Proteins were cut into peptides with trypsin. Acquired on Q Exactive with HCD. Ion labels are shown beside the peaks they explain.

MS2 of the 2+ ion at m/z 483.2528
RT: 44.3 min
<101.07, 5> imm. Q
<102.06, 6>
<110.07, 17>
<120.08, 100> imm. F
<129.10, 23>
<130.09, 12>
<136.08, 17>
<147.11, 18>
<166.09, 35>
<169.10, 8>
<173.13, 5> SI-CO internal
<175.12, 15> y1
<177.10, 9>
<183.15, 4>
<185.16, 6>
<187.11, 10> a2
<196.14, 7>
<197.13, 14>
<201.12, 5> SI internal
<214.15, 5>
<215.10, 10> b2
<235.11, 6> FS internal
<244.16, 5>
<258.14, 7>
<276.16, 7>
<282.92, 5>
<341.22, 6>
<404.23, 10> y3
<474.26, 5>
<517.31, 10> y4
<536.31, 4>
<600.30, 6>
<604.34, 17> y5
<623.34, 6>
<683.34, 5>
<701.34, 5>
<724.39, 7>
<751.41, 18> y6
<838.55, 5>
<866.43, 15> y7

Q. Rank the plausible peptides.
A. VDFSITQR - 90%

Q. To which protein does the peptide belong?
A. Transformer-2 sex-determining protein (tra2, P19018), residues 170 to 177.